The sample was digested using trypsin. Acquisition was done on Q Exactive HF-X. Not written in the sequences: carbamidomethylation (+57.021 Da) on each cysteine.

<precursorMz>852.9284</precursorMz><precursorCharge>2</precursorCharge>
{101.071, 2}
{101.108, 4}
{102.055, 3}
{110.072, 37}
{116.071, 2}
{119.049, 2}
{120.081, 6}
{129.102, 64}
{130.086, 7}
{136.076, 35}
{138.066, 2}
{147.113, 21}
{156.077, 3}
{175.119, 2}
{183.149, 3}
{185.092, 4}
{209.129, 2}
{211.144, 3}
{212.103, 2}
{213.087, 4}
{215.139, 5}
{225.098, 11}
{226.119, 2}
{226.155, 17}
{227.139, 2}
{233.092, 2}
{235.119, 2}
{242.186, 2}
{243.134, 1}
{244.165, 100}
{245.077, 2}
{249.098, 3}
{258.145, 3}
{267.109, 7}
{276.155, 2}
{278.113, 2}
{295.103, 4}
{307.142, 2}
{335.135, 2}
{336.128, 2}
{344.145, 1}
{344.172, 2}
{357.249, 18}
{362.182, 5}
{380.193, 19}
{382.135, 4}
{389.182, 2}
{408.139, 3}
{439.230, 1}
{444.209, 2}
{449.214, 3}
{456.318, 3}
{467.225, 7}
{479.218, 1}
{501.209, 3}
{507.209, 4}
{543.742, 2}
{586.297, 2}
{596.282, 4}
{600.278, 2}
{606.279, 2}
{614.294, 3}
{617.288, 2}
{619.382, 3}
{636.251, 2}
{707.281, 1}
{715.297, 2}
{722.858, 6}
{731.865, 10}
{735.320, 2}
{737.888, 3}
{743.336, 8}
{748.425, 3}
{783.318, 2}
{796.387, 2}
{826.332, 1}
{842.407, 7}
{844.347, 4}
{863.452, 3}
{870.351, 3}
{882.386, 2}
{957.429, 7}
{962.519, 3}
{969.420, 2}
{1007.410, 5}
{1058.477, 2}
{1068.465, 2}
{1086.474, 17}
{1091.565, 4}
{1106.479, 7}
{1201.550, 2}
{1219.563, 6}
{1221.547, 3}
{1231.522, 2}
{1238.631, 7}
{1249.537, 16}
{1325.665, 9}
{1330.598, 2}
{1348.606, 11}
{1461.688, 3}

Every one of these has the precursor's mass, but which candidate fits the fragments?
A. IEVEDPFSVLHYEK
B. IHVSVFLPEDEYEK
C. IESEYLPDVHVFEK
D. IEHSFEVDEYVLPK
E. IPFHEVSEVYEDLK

D (IEHSFEVDEYVLPK). b and y ions that find a matching peak: 5 for A, 3 for B, 5 for C, 26 for D and 3 for E.

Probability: 99%
Ions assigned: 101.108 -> imm(K) | 102.055 -> imm(E) | 110.072 -> imm(H) | 120.081 -> imm(F) | 129.102 -> y1-H2O | 130.086 -> y1-NH3 | 136.076 -> imm(Y) | 147.113 -> y1 | 183.149 -> internal LP-CO | 211.144 -> internal LP | 215.139 -> a2 | 225.098 -> internal HS | 226.155 -> y2-H2O | 227.139 -> y2-NH3 | 243.134 -> b2 | 244.165 -> y2 | 245.077 -> internal DE | 249.098 -> internal EH-H2O | 267.109 -> internal EH | 344.145 -> internal EVD | 357.249 -> y3 | 362.182 -> b3-H2O | 380.193 -> b3 | 408.139 -> internal DEY | 439.230 -> a4 | 449.214 -> b4-H2O | 456.318 -> y4 | 467.225 -> b4 | 479.218 -> b8^2 | 501.209 -> internal EHSF | 507.209 -> internal VDEY | 543.742 -> b9^2 | 586.297 -> a5 | 596.282 -> b5-H2O | 614.294 -> b5 | 619.382 -> y5 | 722.858 -> y12-H2O^2 | 731.865 -> y12^2 | 743.336 -> b6 | 748.425 -> y6 | 796.387 -> y13^2 | 842.407 -> b7 | 863.452 -> y7 | 957.429 -> b8 | 962.519 -> y8 | 1058.477 -> a9 | 1068.465 -> b9-H2O | 1086.474 -> b9 | 1091.565 -> y9 | 1221.547 -> a10 | 1231.522 -> b10-H2O | 1238.631 -> y10 | 1249.537 -> b10 | 1325.665 -> y11 | 1330.598 -> b11-H2O | 1348.606 -> b11 | 1461.688 -> b12